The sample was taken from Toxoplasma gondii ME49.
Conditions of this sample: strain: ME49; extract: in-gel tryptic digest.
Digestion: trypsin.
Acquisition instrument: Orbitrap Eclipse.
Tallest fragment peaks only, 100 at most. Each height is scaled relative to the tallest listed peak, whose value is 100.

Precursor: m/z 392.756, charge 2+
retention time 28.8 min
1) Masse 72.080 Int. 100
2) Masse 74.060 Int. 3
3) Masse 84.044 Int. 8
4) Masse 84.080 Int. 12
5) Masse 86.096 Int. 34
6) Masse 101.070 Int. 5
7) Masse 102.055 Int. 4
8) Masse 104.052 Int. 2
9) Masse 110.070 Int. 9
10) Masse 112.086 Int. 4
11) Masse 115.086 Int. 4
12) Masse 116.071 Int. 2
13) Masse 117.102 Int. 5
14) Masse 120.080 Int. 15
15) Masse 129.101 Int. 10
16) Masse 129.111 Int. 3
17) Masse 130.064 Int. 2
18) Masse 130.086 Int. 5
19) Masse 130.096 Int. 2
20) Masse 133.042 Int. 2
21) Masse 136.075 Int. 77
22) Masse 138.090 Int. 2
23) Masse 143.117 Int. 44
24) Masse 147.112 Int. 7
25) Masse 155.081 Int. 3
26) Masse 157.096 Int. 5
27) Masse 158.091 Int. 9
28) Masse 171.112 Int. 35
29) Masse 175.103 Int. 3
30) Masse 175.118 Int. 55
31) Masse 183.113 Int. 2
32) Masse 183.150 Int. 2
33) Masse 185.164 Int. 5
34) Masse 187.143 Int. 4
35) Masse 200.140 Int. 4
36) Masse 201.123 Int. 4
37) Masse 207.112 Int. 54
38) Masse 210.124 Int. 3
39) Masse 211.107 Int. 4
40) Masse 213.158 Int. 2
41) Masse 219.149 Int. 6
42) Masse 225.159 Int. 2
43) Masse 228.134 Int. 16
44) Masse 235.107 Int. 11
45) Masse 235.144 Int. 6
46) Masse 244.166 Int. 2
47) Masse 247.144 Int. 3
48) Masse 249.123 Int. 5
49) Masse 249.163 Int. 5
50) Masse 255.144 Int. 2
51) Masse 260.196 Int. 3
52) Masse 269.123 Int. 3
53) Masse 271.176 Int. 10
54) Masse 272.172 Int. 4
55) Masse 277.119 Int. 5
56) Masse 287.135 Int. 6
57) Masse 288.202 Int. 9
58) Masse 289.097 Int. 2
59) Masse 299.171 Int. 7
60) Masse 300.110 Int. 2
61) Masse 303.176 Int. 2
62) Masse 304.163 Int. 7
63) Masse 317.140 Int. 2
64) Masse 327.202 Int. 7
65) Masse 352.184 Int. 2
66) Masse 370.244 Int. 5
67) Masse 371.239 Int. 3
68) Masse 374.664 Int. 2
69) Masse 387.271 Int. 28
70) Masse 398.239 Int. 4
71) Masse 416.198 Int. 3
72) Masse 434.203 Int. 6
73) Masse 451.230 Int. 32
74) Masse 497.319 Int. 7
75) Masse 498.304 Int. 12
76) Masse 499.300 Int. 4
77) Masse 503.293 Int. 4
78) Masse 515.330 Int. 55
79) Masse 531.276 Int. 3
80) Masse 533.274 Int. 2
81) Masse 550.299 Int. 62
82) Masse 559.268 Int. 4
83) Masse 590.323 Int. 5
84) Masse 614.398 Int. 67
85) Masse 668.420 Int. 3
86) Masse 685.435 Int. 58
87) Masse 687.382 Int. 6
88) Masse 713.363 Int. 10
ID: VAVQVIR
ID confidence: firm, 99%
PTMs: none
Calculated mass: 783.4967 Da
Bonds covered: 6 of 6
Order not fixed by the main ion series: none
Annotation: 175.118: y1; 288.202: y2; 387.271: y3; 515.330: y4; 614.398: y5; 685.435: y6; 171.112: b2; 398.239: b4; 158.091: y1-NH3; 271.176: y2-NH3; 370.244: y3-NH3; 497.319: y4-H2O; 498.304: y4-NH3; 143.117: a2; 185.164: internal VI-CO; 200.140: internal VQ-CO; 213.158: internal VI; 228.134: internal VQ; 299.171: internal AVQ; 327.202: internal VQV; 72.080: imm V; 84.044: imm Q-NH3; 86.096: imm L/I; 101.070: imm Q; 112.086: imm R-NH3